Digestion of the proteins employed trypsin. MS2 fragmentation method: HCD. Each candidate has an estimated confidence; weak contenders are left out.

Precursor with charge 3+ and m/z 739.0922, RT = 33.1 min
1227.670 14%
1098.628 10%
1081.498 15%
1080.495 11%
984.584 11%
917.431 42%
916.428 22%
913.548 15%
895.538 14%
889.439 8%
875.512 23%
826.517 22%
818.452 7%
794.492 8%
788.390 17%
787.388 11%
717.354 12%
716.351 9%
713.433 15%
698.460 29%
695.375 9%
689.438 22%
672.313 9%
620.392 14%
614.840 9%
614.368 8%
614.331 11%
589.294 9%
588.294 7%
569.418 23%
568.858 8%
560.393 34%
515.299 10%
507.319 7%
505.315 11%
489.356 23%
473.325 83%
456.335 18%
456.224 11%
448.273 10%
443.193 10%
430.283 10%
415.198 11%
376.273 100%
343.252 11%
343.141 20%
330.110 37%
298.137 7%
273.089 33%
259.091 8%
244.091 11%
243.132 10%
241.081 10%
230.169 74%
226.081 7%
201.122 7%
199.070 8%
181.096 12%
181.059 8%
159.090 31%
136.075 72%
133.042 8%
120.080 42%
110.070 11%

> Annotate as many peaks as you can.
immonium W	159.090
tag ion	230.169
b(1)	343.252
y(1)	376.273
b(2)	456.335
y(2)	489.356
y(3)	560.393
b(3)	569.418
y(4)	689.438
y(10)++	695.375
b(4)	698.460
b(5)	826.517
y(5)	875.512
b(6)-H2O	895.538
b(6)	913.548
b(7)	984.584
b(8)	1098.628
b(9)	1227.670

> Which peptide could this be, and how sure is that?
[+229.1629]-LLLEQSANEIWEAIK[+229.1629] (99%)

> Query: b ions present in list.
b1, b2, b3, b4, b5, b6, b7, b8 and b9.

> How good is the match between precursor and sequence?
We calculate m/z 739.0961, so the error is -5.3 ppm.

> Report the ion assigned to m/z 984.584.
The peak at m/z 984.584 is b(7): the first 7 residues (LLLEQSA), charge 1+.

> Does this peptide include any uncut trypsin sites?
No.